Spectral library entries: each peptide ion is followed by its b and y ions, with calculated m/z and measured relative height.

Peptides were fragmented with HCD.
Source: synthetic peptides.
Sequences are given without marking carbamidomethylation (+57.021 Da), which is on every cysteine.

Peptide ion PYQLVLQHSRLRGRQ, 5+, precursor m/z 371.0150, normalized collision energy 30
147.0764|2 (y1)
261.1234|27 (b2)
337.1969|14 (y8^3)
360.1990|4 (y3)
379.8831|21 (y9^3)
389.1819|80 (b3)
417.5778|100 (y10^3)
436.7623|3 (y7^2)
450.6006|21 (y11^3)
502.2660|20 (b4)
505.2917|10 (y8^2)
569.3210|3 (y9^2)
625.8631|1 (y10^2)

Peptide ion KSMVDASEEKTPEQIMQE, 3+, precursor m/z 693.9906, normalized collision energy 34
148.0604|100 (y1)
276.1190|26 (y2)
407.1595|12 (y3)
446.2432|11 (b4)
561.2701|14 (b5)
603.7872|11 (b11^2)
632.3073|9 (b6)
648.3021|7 (y5)
716.8348|21 (b13^2)
719.3392|7 (b7)
780.8641|26 (b14^2)
837.4062|16 (b15^2)
848.3818|14 (b8)
902.9264|5 (b16^2)
977.4244|11 (b9)
1105.5194|7 (b10)
1206.5671|11 (b11)

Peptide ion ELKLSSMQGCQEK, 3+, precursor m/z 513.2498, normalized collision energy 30
147.1128|15 (y1)
243.1339|3 (b2)
276.1554|7 (y2)
282.6259|1 (y4^2)
311.1367|3 (y5^2)
371.2289|3 (b3)
375.1660|4 (y6^2)
404.2140|8 (y3)
440.6862|2 (y7^2)
484.3130|2 (b4)
564.2446|12 (y4)
571.3450|1 (b5)
621.2661|100 (y5)
648.3077|7 (y11^2)
658.3770|9 (b6)
749.3246|36 (y6)
789.4175|7 (b7)
880.3652|4 (y7)
967.3972|1 (y8)
1054.4292|1 (y9)

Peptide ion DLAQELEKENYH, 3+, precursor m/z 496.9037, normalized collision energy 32
156.0768|91 (y1)
229.1183|37 (b2)
300.1554|3 (b3)
319.1401|9 (y2)
345.6639|4 (y5^2)
410.1852|2 (y6^2)
433.1830|9 (y3)
466.7273|8 (y7^2)
528.7640|5 (b9^2)
531.2485|15 (y8^2)
562.2256|13 (y4)
595.2778|17 (y9^2)
630.7964|100 (y10^2)
690.3206|18 (y5)
819.3632|15 (y6)
932.4472|15 (y7)
1061.4899|18 (y8)

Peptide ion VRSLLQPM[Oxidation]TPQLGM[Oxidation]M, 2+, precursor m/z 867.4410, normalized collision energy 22
297.0937|10 (y2)
354.1152|13 (y3)
456.2929|3 (b4)
467.1992|8 (y4)
569.3770|18 (b5)
690.8870|8 (b12^2)
692.3106|28 (y6)
697.4355|100 (b6)
719.3978|8 (b13^2)
792.9155|28 (b14^2)
941.5237|5 (b8)
1037.4464|72 (y9)
1042.5714|26 (b9)
1165.5050|10 (y10)
1267.6827|8 (b11)
1380.7667|10 (b12)
1437.7882|5 (b13)

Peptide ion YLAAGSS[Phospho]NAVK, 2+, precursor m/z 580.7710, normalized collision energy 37
147.1128|35 (y1)
246.1812|14 (y2)
277.1547|100 (b2)
317.2183|13 (y3)
348.1918|20 (b3)
431.2613|18 (y4)
742.3131|12 (y7)
813.3502|10 (y8)
884.3873|20 (y9)

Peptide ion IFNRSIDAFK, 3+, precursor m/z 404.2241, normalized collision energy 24
147.1128|8 (y1)
261.1598|2 (b2)
294.1812|4 (y2)
365.2183|8 (y3)
475.7563|39 (y8^2)
480.2453|4 (y4)
549.2905|100 (y9^2)
618.3358|1 (b5)